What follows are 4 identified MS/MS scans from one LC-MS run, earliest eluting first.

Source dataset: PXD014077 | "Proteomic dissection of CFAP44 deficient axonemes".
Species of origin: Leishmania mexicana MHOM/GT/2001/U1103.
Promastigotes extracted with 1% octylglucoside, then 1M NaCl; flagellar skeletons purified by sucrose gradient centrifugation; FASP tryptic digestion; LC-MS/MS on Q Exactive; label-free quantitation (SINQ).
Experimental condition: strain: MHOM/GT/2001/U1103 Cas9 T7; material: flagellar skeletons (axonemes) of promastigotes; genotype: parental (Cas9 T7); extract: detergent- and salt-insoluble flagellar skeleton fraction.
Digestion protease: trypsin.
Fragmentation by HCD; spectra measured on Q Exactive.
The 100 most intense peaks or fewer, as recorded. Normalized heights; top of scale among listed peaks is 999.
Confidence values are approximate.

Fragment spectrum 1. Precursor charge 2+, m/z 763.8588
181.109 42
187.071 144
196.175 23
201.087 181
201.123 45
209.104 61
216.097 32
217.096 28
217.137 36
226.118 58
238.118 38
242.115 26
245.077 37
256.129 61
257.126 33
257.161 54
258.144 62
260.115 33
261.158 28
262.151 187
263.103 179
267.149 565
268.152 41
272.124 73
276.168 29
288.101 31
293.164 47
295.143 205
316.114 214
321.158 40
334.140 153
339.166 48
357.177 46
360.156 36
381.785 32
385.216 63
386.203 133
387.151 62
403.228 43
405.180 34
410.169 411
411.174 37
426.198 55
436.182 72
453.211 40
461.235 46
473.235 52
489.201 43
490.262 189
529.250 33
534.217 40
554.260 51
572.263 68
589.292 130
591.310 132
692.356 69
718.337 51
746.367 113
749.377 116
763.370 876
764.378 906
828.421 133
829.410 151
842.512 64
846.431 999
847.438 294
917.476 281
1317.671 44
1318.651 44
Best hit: FFDAEAPGTTSQQK
P(correct): 99%
Could also be: nothing close
Formula: C67H99N17O24
Intensity explained: 61%
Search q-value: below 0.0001
Precursor neutral mass: 1525.703 Da
Ions assigned:
187.071,internal DA
201.087,internal AE
216.097,internal SQ
226.118,internal APG
238.118,internal PGT-H2O
256.129,internal PGT
257.126,internal QQ
257.161,y2-H2O
258.144,y2-NH3
263.103,internal FD
267.149,a2
268.152,a2 M+1
272.124,internal AEA
295.143,b2
316.114,internal DAE
334.140,internal FDA
357.177,internal PGTT
385.216,y3-H2O
386.203,y3-NH3
387.151,internal DAEA
403.228,y3
410.169,b3
411.174,b3 M+1
473.235,y4-NH3
490.262,y4
572.263,internal PGTTSQ
591.310,y5
692.356,y6
749.377,y7
828.421,y8-H2O
829.410,y8-NH3
846.431,y8
847.438,y8 M+1
917.476,y9

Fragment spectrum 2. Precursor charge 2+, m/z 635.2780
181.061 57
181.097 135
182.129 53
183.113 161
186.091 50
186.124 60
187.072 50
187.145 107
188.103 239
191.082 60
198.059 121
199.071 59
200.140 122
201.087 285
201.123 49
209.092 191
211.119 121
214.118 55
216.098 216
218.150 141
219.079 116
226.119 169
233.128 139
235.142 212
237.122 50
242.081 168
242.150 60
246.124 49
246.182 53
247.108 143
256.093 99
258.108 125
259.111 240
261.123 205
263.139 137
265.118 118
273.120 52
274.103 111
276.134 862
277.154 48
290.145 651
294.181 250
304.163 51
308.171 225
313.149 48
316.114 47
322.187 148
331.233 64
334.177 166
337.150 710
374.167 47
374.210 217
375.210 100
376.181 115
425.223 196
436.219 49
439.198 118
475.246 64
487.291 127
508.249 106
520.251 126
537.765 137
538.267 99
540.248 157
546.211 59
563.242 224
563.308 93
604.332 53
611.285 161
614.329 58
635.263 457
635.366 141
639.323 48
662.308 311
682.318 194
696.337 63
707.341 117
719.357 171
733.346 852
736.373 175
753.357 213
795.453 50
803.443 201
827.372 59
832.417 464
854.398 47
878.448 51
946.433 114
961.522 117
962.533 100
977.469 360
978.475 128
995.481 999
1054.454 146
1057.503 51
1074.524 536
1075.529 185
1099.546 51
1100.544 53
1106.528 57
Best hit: NTGDEAAADMFK
P(correct): 90%
Could also be: nothing close
Formula: C52H80N14O21S
Intensity explained: 12%
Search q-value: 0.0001
Precursor neutral mass: 1268.541 Da
Ions assigned:
188.103,a2
199.071,b2-NH3
216.098,b2
256.093,b3-NH3
273.120,b3
277.154,y2-NH3
294.181,y2
425.223,y3
540.248,y4
611.285,y5
682.318,y6
753.357,y7
1054.454,y10

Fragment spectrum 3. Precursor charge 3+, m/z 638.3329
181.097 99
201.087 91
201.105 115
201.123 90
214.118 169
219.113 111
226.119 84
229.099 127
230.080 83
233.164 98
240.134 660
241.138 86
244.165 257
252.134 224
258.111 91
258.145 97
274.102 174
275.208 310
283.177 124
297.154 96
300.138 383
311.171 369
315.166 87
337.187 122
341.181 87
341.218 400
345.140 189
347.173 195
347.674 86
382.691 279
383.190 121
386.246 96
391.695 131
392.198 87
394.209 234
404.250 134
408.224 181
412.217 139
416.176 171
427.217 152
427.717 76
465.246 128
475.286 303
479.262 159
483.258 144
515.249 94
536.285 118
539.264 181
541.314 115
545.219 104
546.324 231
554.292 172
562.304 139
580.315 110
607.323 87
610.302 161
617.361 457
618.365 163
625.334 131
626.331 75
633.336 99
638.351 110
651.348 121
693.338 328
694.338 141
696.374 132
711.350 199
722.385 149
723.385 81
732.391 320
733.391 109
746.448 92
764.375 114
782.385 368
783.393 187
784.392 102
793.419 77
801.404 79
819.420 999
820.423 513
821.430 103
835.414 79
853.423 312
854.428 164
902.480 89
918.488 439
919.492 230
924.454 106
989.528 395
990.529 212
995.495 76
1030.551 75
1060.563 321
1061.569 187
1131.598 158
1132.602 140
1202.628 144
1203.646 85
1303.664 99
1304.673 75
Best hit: MPAPAAATAAAAVSDAAAEKK
P(correct): 90%
Could also be: PMAPAAATAAAAVSDAAAEKK (5%)
Formula: C81H137N23O28S
Intensity explained: 67%
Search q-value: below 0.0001
Precursor neutral mass: 1911.977 Da
Ions assigned (first sequence):
201.087,internal AE
201.105,a2
214.118,internal AAA
229.099,b2
240.134,internal APA
241.138,internal APA M+1
258.111,internal DAA
258.145,internal EK
274.102,internal SDA
275.208,y2
300.138,b3
311.171,internal APAA
315.166,internal AAAT
337.187,internal PAPA
345.140,internal SDAA
404.250,y3
408.224,internal PAPAA
412.217,internal PAAAT
475.286,y4
479.262,internal PAPAAA
483.258,internal PAAATA
539.264,b6
546.324,y5
562.304,y19+++
610.302,b7
617.361,y6
618.365,y6 M+1
693.338,b8-H2O
694.338,b8-H2O M+1
711.350,b8
732.391,y7
733.391,y7 M+1
764.375,b9-H2O
782.385,b9
783.393,b9 M+1
784.392,b9 M+2
801.404,y8-H2O
819.420,y8
820.423,y8 M+1
821.430,y8 M+2
835.414,b10-H2O
853.423,b10
854.428,b10 M+1
918.488,y9
919.492,y9 M+1
924.454,b11
989.528,y10
990.529,y10 M+1
995.495,b12
1060.563,y11
1061.569,y11 M+1
1131.598,y12
1132.602,y12 M+1
1202.628,y13

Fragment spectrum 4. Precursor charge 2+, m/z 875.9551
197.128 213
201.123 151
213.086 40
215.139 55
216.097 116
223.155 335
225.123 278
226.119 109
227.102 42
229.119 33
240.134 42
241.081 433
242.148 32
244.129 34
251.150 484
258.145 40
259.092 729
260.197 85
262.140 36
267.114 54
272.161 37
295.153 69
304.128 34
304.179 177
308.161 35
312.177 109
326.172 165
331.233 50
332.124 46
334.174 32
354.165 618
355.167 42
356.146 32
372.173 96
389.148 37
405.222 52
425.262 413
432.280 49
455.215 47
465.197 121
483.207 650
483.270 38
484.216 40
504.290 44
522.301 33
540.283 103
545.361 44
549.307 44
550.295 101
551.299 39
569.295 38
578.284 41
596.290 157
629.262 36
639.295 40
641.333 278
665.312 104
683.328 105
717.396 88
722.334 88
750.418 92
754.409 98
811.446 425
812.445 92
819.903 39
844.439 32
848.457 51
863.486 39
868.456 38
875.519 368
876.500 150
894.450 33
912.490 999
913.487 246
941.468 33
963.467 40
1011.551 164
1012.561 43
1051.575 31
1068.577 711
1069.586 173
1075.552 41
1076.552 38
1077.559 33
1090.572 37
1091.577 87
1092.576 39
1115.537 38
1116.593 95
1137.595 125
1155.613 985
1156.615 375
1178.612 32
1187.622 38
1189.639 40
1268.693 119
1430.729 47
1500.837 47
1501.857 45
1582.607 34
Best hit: (pyro)-QLEELSGVTGITDIHR
P(correct): 99%
Could also be: nothing close
Formula: C75H123N21O27
Intensity explained: 77%
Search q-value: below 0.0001
Precursor neutral mass: 1749.896 Da
Ions assigned:
197.128,a2
201.123,internal LS
215.139,internal IT
223.155,internal IH-CO
225.123,b2
226.119,internal SGV-H2O
229.119,internal DI
240.134,internal LSG-H2O
241.081,internal EE-H2O
244.129,internal SGV
251.150,internal IH
258.145,internal LSG
259.092,internal EE
272.161,internal TGI
295.153,y2-NH3
312.177,y2
326.172,a3
354.165,b3
355.167,b3 M+1
372.173,internal LEE
425.262,y3
455.215,a4
465.197,b4-H2O
483.207,b4
540.283,y4
569.295,y11-H2O++
578.284,b5-H2O
596.290,b5
641.333,y5
665.312,b6-H2O
683.328,b6
722.334,b7-H2O
754.409,y6
811.446,y7
812.445,y7 M+1
912.490,y8
913.487,y8 M+1
1011.551,y9
1012.561,y9 M+1
1068.577,y10
1069.586,y10 M+1
1137.595,y11-H2O
1155.613,y11
1156.615,y11 M+1
1268.693,y12